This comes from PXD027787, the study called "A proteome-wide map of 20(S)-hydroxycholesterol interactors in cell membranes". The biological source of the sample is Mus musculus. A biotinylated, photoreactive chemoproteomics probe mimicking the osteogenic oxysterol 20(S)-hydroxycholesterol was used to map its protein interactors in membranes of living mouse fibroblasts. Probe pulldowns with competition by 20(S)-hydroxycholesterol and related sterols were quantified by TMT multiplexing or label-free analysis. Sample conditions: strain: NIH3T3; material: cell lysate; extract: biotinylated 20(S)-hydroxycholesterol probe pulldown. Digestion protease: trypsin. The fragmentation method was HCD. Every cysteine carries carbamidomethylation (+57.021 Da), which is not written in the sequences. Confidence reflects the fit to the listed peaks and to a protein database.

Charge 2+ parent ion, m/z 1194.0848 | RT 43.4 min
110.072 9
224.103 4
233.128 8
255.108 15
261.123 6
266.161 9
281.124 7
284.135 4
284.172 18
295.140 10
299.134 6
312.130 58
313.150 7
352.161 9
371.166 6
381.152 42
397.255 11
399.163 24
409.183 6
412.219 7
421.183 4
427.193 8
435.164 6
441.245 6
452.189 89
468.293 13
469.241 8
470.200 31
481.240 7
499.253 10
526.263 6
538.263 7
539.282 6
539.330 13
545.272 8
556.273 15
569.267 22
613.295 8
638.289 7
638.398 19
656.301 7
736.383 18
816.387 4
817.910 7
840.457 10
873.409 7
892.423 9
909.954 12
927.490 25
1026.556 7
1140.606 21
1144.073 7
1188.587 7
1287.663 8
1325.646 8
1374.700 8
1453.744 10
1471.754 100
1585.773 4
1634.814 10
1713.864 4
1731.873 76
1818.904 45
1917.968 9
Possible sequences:
  (carb)-GGPGSAVSPYPSFNVSSDVAALHK (90%)
Modified residues: carbamylation on the N-terminus | Molecular formula: C105H159N29O35 | Matched intensity: 84% | Backbone bonds with an ion: 20 of 23 | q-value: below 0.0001 | Taxon: Mus musculus | Precursor neutral mass: 2386.155 Da | Order not shown by the fragments: G2-P3, S17-D18, H23-K24
Peaks accounted for: {"110.072": "immonium H", "233.128": "internal PY-CO", "255.108": "b3", "261.123": "internal PY", "266.161": "y2-H2O", "284.135": "a4", "284.172": "y2", "299.134": "internal GPGS", "312.130": "b4", "313.150": "internal PGSA", "371.166": "a5", "381.152": "b5-H2O", "397.255": "y3", "399.163": "b5", "412.219": "internal PGSAV", "452.189": "b6-H2O", "468.293": "y4", "470.200": "b6", "499.253": "internal PGSAVS", "539.330": "y5", "545.272": "internal PSFNV", "569.267": "b7", "638.289": "b8-H2O", "638.398": "y6", "656.301": "b8", "736.383": "y14++", "817.910": "y15++", "840.457": "y8", "909.954": "y17++", "927.490": "y9", "1026.556": "y10", "1140.606": "y11", "1144.073": "y23++", "1287.663": "y12", "1374.700": "y13", "1453.744": "y14-H2O", "1471.754": "y14", "1634.814": "y15", "1713.864": "y16-H2O", "1731.873": "y16", "1818.904": "y17", "1917.968": "y18"}